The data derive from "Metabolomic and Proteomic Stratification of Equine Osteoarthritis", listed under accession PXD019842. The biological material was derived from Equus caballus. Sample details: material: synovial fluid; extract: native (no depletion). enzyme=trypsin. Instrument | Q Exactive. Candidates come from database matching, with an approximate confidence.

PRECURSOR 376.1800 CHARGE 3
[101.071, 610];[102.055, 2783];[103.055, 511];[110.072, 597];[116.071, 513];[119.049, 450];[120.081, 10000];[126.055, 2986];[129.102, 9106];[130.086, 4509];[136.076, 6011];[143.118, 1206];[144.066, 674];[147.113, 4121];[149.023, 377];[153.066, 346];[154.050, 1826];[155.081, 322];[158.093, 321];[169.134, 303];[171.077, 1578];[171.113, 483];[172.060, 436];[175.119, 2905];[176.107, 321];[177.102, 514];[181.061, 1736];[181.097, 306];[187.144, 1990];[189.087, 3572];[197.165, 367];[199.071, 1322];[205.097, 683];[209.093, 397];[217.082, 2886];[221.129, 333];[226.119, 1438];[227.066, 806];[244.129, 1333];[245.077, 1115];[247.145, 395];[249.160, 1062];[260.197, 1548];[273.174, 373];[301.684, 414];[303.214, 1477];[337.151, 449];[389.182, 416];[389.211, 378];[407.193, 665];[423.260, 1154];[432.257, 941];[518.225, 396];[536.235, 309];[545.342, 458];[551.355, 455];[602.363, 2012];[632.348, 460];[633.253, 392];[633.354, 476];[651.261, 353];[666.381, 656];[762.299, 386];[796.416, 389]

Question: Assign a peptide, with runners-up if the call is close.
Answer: SEDEDKYLK
How sure: 99%

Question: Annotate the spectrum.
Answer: 102.06 (immonium E); 129.10 (y1-H2O); 130.09 (y1-NH3); 136.08 (immonium Y); 147.11 (y1); 189.09 (a2); 199.07 (b2-H2O); 217.08 (b2); 260.20 (y2); 389.21 (y6-H2O++); 407.19 (int. DKY); 423.26 (y3); 536.24 (int. EDKY); 551.36 (y4); 666.38 (y5)

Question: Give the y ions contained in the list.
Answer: y1, y2, y3, y4 and y5.

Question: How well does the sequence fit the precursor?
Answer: Expected m/z 376.1803; deviation -0.7 ppm.

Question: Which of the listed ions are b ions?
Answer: b2.